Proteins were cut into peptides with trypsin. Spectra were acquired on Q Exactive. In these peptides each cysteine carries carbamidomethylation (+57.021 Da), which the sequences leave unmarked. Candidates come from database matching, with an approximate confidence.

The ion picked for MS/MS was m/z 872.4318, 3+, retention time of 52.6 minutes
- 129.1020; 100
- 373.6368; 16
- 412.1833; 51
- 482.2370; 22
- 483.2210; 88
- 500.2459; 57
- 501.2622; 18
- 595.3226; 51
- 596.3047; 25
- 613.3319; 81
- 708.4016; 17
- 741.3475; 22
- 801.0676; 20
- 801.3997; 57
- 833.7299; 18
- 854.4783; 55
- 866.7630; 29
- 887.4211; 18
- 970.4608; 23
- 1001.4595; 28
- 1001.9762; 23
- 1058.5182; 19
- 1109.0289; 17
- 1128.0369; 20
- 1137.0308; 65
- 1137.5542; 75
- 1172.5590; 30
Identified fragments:
- y7, 741.3475
- y9 +TQ, 970.4608
- y11 +TT, 1172.5590
- y17^2, 887.4211
- y19^2 +EV, 1001.4595
- y22^2 +GTI, 1137.0308
- b5, 501.2622
- y1-18, 129.1020
- y22-18^2, 1128.0369
- precursor-17^3, 866.7630
Peptide call: VDKGTIEVAGTDKETTTQGHDDLGK
Probability: 0.90
Could also be: none close
Modified residues: none | Calculated mass: 2614.2722 Da | Mass error: +0.5 ppm | Intensity explained: 34% | Cleavages seen: 7 of 24 | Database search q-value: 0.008